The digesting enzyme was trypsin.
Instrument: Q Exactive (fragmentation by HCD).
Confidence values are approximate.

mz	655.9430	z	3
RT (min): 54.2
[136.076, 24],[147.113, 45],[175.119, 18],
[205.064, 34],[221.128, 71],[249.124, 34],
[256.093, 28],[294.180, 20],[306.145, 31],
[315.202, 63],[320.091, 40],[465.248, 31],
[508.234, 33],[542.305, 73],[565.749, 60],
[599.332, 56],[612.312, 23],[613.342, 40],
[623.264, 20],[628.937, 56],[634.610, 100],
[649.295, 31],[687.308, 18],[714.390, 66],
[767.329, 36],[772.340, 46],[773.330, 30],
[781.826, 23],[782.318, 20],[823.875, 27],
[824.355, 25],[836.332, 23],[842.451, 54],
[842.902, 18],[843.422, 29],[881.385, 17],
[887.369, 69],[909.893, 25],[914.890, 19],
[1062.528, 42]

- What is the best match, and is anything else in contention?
  M[Oxidation]GDLC[Carbamidomethyl]KDDKDC[Carbamidomethyl]FGNFK (confidence 0.99)

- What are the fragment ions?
  y1 = 147.113, b2 = 205.064, b3-CH4SO = 256.093, y2 = 294.180, b3 = 320.091, y4 = 465.248, y8²⁺ = 508.234, y9²⁺ = 565.749, y5 = 612.312, y10²⁺ = 623.264, precursor-CH4SO³⁺ = 634.610, y11²⁺ = 687.308, y12²⁺ = 767.329, y6 = 772.340, y13²⁺ = 823.875, b7 = 836.332, y14²⁺ = 881.385, y7 = 887.369, y15²⁺ = 909.893

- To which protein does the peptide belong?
  WAP domain-containing protein (NEMVEDRAFT_v1g113727, A7SCV5), residues 297 to 312.

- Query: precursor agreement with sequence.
  m/z (calc) = 655.9428; error = +0.3 ppm.

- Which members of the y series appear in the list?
  y1, y2, y4, y5, y6, y7, y8, y9, y10, y11, y12, y13, y14 and y15.

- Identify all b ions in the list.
  b2, b3 and b7.